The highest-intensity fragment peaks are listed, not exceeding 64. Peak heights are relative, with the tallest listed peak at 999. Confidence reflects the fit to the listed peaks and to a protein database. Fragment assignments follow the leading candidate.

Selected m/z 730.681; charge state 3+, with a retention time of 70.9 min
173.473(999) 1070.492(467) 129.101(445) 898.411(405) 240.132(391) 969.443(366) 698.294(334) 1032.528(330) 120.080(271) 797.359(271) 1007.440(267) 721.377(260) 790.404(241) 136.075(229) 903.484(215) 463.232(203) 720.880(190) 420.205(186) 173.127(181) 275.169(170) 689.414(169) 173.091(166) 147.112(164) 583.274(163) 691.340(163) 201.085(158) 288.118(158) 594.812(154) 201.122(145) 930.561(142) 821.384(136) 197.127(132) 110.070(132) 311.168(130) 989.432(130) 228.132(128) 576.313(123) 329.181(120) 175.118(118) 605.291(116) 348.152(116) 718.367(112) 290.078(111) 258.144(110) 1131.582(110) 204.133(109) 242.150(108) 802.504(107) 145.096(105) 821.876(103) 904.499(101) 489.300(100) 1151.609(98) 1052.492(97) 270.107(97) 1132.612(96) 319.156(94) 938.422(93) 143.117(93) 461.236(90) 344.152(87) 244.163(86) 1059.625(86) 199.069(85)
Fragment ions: 1070.492 -> y10, 129.101 -> y1-H2O, 898.411 -> y8, 240.132 -> b2-H2O, 969.443 -> y9, 698.294 -> y6, 797.359 -> y7, 1007.440 -> b8, 136.075 -> imm Y, 420.205 -> y4, 147.112 -> y1, 583.274 -> y5, 989.432 -> b8-H2O, 605.291 -> b5, 348.152 -> PSY internal, 718.367 -> b6, 258.144 -> b2, 1052.492 -> y10-H2O, 319.156 -> y3, 461.236 -> PSYI internal
Possible identities:
  EKPSYIC(cam)EITATVDYTGDK	99%
PTMs: carbamidomethylation on C7; Calculated monoisotopic mass: 2189.0198 Da; Cleavages seen: 13 of 18; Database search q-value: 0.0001; Protein match: MABP domain-containing protein (ROHU_029279, A0A498M030); Protein's organism: Labeo rohita
Likely also present: LGGTVEIVDIGMQK, charge 2, m/z 730.39; its peaks: 228.132 -> b3, 275.169 -> y2, 329.181 -> b4, 463.232 -> y4, 576.313 -> y5, 691.340 -> y6, 790.404 -> y7, 903.484 -> y8, 1032.528 -> y9

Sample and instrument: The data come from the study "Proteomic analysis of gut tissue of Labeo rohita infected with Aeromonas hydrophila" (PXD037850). The biological material was derived from Labeo rohita. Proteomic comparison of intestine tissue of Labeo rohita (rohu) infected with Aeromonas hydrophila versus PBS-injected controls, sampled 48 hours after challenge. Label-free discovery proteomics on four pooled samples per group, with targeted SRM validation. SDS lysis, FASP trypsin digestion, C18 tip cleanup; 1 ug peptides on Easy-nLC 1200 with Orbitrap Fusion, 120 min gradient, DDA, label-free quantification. The sample: material: intestine tissue; treatment: vehicle (PBS injection); time: 48 hours post infection. Digest: trypsin. The spectra come from Orbitrap Fusion, and fragmentation was by HCD.